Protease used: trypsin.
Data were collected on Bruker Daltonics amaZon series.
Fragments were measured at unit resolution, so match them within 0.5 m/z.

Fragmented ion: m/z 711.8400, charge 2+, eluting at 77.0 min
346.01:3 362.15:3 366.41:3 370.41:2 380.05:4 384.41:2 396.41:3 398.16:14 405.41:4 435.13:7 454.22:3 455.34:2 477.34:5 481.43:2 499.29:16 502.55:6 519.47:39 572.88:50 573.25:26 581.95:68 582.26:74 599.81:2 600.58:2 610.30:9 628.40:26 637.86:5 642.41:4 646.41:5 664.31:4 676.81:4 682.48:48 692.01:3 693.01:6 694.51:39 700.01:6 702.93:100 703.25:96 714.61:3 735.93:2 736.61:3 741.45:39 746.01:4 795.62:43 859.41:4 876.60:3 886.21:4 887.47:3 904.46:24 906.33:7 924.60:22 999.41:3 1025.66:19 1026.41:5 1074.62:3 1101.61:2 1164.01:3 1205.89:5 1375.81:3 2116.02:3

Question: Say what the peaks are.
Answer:
ion	m/z
a3	370.41
b3	398.16
y4-NH3	405.41
b4-H2O	481.43
b4	499.29
y5	519.47
y10-H2O(2+)	572.88
y10(2+)	582.26
b5-H2O	610.30
b5	628.40
y11(2+)	646.41
y6	682.48
p-H2O(2+)	702.93
b6	741.45
y7	795.62
a7	876.60
b7-NH3	887.47
b7	904.46
y8	924.60
y9	1025.66

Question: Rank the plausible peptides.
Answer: MEHTEIYPGFAK
Probability: 99%

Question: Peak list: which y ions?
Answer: y5, y6, y7, y8, y9, y10 and y11.

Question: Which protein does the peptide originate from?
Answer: Rubrerythrin (rbr, A0A975B3P6), residues 96 to 107.

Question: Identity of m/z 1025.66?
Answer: The peak at m/z 1025.66 comes from y9, that is, the last 9 residues (TEIYPGFAK), charge 1+.

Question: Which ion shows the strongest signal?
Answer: m/z 702.93 is due to p-H2O(2+), that is, the whole peptide after loss of water.